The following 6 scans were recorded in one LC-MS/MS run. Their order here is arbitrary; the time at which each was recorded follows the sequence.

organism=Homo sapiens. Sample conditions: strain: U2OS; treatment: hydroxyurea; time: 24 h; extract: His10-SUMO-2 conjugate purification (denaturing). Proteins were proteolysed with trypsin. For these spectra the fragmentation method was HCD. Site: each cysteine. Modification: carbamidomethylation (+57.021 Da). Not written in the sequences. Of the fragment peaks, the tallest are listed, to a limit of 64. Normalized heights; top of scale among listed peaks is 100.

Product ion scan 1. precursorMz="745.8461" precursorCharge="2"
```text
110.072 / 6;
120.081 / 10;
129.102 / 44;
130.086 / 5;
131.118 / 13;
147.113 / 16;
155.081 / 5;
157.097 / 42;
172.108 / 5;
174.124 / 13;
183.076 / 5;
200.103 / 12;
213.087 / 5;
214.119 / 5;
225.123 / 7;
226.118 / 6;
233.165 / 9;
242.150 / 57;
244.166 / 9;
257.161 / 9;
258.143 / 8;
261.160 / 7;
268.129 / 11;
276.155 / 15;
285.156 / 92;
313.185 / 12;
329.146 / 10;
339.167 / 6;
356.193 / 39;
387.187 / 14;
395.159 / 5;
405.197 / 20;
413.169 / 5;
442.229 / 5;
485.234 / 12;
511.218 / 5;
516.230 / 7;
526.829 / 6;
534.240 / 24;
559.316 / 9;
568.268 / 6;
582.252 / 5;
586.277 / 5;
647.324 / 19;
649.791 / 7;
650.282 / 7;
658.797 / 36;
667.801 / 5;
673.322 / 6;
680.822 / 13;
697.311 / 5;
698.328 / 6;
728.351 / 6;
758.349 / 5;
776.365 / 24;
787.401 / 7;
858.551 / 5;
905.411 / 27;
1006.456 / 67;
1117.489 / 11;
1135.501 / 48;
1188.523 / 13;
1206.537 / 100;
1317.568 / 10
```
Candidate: [Carbamyl]-LQAETEELEEEK - 99%
Fragment annotation: 147.113 [y1] | 276.155 [y2] | 405.197 [y3] | 534.240 [y4] | 647.324 [y5] | 776.365 [y6] | 905.411 [y7] | 1006.456 [y8] | 1135.501 [y9] | 1206.537 [y10] | 667.801 [y11^2] | 157.097 [b1] | 285.156 [b2] | 356.193 [b3] | 485.234 [b4] | 586.277 [b5] | 130.086 [y1-NH3] | 258.143 [y2-H2O] | 387.187 [y3-H2O] | 516.230 [y4-H2O] | 1117.489 [y9-H2O] | 1188.523 [y10-H2O] | 1317.568 [y11-NH3] | 658.797 [y11-H2O^2] | 268.129 [b2-NH3] | 339.167 [b3-NH3] | 568.268 [b5-H2O] | 697.311 [b6-H2O] | 129.102 [a1] | 257.161 [a2] | 172.108 [int QA-CO] | 200.103 [int QA] | 329.146 [int QAE]
Recorded at 75.7 min

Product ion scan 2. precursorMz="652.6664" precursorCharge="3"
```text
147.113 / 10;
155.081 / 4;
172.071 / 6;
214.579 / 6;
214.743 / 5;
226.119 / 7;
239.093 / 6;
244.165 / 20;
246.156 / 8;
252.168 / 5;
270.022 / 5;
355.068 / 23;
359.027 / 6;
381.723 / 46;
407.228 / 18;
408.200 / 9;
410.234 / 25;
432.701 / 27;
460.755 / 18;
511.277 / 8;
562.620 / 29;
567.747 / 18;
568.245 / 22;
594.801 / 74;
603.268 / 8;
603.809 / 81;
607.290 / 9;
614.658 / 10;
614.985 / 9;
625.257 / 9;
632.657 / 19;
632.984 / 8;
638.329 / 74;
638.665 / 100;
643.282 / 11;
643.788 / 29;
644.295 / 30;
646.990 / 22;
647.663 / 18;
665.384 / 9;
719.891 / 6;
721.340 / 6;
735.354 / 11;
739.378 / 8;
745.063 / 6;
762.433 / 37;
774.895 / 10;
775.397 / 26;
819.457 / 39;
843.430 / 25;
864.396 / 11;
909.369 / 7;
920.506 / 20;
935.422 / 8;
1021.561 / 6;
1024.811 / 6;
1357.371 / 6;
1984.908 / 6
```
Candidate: [Carbamyl]-AGVHAQQEATTGPGAHRPK - 99%
Fragment annotation: 147.113 [y1] | 244.165 [y2] | 665.384 [y6] | 762.433 [y7] | 381.723 [y7^2] | 819.457 [y8] | 410.234 [y8^2] | 920.506 [y9] | 460.755 [y9^2] | 1021.561 [y10] | 511.277 [y10^2] | 739.378 [y14^2] | 774.895 [y15^2] | 843.430 [y16^2] | 562.620 [y16^3] | 172.071 [b2] | 408.200 [b4] | 607.290 [b6] | 735.354 [b7] | 864.396 [b8] | 432.701 [b8^2] | 935.422 [b9] | 646.990 [prec-NH3^3] | 226.119 [int PGA]
Recorded at 16.9 min

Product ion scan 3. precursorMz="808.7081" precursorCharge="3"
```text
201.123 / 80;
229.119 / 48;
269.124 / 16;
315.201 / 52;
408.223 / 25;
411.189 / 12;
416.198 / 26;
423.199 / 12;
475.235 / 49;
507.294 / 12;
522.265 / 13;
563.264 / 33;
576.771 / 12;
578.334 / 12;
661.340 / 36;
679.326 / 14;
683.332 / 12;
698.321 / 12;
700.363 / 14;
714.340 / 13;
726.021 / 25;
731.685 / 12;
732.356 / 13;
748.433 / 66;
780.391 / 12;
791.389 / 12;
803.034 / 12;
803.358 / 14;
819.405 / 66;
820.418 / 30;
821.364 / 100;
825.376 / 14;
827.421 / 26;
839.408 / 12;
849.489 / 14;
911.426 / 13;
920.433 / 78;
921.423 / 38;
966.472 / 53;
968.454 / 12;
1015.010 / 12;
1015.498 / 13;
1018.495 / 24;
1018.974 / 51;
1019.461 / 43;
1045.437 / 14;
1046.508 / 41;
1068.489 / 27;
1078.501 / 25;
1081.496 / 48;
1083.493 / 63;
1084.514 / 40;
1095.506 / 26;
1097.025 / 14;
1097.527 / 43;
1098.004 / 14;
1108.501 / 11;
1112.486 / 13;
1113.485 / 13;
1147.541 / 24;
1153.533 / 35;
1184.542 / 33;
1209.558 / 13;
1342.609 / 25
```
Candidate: [Carbamyl]-AGPPGVVACTEGTTYVCSVCPAK - 99%
Fragment annotation: 315.201 [y3] | 475.235 [y4] | 661.340 [y6] | 821.364 [y7] | 411.189 [y7^2] | 920.433 [y8] | 1083.493 [y9] | 1184.542 [y10] | 1342.609 [y12] | 1078.501 [y20^2] | 269.124 [b3] | 423.199 [b5] | 522.265 [b6] | 201.123 [y2-NH3] | 803.358 [y7-H2O] | 803.034 [prec-NH3^3]
Recorded at 79.7 min

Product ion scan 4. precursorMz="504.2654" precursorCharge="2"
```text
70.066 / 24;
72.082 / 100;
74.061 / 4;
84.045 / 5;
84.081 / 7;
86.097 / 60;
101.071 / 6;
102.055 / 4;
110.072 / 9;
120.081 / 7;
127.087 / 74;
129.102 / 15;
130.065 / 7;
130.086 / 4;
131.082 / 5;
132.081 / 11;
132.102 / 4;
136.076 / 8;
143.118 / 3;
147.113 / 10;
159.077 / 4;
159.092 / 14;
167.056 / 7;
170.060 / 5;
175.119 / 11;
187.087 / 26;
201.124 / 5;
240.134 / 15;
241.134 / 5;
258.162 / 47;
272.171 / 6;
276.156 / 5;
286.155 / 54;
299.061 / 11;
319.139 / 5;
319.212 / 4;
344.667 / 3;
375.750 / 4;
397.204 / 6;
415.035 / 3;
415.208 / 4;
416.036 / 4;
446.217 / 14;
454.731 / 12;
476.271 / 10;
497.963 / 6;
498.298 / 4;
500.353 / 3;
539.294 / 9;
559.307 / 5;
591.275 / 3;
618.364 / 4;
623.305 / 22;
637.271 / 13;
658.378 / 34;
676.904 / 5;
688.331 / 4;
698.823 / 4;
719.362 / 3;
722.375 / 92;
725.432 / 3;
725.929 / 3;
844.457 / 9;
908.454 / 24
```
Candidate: VWVM[Oxidation]SLEK - 99%
Fragment annotation: 147.113 [y1] | 276.156 [y2] | 476.271 [y4] | 623.305 [y5] | 722.375 [y6] | 908.454 [y7] | 454.731 [y7^2] | 286.155 [b2] | 129.102 [y1-H2O] | 130.086 [y1-NH3] | 559.307 [y5-CH4SO] | 658.378 [y6-CH4SO] | 844.457 [y7-CH4SO] | 446.217 [y7-NH3^2] | 258.162 [a2] | 201.124 [int SL] | 72.082 [immonium V] | 84.045 [immonium E-H2O] | 84.081 [immonium K-NH3] | 86.097 [immonium L/I] | 102.055 [immonium E] | 159.092 [immonium W]
Recorded at 50.5 min

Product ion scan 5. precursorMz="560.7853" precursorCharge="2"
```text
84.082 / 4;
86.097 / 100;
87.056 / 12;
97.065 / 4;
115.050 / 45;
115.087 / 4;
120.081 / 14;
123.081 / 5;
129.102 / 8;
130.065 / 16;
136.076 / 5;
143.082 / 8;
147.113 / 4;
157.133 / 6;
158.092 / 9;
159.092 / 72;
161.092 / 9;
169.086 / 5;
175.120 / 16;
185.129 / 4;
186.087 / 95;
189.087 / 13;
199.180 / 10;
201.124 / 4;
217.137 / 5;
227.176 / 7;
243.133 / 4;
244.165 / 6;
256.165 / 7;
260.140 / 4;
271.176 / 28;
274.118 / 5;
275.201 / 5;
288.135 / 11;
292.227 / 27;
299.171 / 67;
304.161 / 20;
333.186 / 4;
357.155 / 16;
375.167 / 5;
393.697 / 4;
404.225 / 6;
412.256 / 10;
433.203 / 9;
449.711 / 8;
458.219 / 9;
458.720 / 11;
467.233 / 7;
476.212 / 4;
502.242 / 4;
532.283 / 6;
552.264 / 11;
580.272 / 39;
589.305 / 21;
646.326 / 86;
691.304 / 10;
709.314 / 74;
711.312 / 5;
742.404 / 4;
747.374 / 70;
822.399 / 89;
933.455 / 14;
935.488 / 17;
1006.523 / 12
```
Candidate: [Carbamyl]-AALLEFEER - 99%
Fragment annotation: 175.120 [y1] | 304.161 [y2] | 433.203 [y3] | 580.272 [y4] | 709.314 [y5] | 822.399 [y6] | 935.488 [y7] | 1006.523 [y8] | 115.050 [b1] | 186.087 [b2] | 299.171 [b3] | 412.256 [b4] | 691.304 [y5-H2O] | 87.056 [a1] | 158.092 [a2] | 271.176 [a3] | 157.133 [int AL-CO] | 185.129 [int AL] | 199.180 [int LL-CO] | 227.176 [int LL] | 243.133 [int LE] | 86.097 [immonium L/I] | 120.081 [immonium F]
Recorded at 93.5 min

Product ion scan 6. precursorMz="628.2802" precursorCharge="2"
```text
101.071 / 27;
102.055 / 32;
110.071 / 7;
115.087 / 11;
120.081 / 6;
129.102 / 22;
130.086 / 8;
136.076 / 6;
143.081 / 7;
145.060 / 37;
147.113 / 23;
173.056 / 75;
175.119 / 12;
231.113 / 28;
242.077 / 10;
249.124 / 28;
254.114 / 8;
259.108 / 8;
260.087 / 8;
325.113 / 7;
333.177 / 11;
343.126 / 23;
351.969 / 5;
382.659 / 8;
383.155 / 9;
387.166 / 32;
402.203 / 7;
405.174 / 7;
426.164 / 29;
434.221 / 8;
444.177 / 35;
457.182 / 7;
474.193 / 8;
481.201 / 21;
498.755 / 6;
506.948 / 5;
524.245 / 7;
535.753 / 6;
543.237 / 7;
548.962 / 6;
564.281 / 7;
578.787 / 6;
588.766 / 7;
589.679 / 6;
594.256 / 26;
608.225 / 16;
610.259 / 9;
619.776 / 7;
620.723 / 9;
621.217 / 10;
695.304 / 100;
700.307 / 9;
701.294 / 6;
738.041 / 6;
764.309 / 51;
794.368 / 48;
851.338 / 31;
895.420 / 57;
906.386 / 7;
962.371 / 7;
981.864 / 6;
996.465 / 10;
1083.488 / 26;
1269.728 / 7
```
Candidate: [Carbamyl]-ESTTVTCTGEK - 99%
Fragment annotation: 147.113 [y1] | 333.177 [y3] | 434.221 [y4] | 594.256 [y5] | 695.304 [y6] | 794.368 [y7] | 895.420 [y8] | 996.465 [y9] | 1083.488 [y10] | 173.056 [b1] | 260.087 [b2] | 129.102 [y1-H2O] | 130.086 [y1-NH3] | 242.077 [b2-H2O] | 343.126 [b3-H2O] | 444.177 [b4-H2O] | 543.237 [b5-H2O] | 145.060 [a1] | 102.055 [immonium E]
Recorded at 20.2 min